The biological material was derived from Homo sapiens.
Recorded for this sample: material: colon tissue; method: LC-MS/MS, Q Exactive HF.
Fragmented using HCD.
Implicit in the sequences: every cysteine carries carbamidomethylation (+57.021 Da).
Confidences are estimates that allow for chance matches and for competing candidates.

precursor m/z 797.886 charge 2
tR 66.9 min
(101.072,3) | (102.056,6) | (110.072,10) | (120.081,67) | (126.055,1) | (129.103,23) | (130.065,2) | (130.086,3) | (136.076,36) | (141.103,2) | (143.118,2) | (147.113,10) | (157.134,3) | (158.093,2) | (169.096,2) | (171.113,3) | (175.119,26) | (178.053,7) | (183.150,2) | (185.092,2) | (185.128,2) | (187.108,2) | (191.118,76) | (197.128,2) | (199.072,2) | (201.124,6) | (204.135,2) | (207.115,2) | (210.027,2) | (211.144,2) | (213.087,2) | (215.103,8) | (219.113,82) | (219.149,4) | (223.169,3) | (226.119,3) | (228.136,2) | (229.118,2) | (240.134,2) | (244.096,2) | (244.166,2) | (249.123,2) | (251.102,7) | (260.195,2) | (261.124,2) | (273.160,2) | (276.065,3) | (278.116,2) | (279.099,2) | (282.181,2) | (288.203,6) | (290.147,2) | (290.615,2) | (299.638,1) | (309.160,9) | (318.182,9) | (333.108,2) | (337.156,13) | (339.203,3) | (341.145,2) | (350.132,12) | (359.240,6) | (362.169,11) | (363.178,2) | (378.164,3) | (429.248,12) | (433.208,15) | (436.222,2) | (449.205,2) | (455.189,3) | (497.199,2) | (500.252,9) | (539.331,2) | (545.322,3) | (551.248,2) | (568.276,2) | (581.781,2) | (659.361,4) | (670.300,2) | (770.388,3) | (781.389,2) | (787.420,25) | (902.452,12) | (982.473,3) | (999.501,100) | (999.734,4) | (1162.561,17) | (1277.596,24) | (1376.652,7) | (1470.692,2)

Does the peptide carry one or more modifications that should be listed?
No, nothing to report.

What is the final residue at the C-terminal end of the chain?
R (arginine).

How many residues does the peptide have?
The peptide has 13 residues.

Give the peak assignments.
y1 = 175.119; y2 = 288.203; y3 = 359.240; y4 = 545.322; y5 = 659.361; y6 = 787.420; y7 = 902.452; y8 = 999.501; y8++ = 500.252; y9 = 1162.561; y9++ = 581.781; y10 = 1277.596; y11 = 1376.652; b2 = 219.113; b3 = 318.182; b4 = 433.208; y1-NH3 = 158.093; y6-NH3 = 770.388; y8-NH3 = 982.473; a2 = 191.118; AI-CO internal = 157.134; PD-CO internal = 185.092; AI internal = 185.128; VD-CO internal = 187.108; PD internal = 213.087; VD internal = 215.103; DY-CO internal = 251.102; YP internal = 261.124; DY internal = 279.099; PDQ internal = 341.145; FVD internal = 362.169; VDY internal = 378.164; PDQN internal = 455.189; immonium Q = 101.072; immonium F = 120.081; immonium Y = 136.076

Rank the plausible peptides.
AFVDYPDQNWAIR, probability 99%

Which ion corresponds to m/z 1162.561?
m/z 1162.561 is due to y9, that is, the last 9 residues (YPDQNWAIR), charge 1+.

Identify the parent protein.
Insulin-like growth factor 2 mRNA-binding protein 2 (IGF2BP2, Q9Y6M1), residues 41 to 53.

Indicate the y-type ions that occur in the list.
y1, y2, y3, y4, y5, y6, y7, y8, y9, y10 and y11.

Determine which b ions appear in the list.
b2, b3 and b4.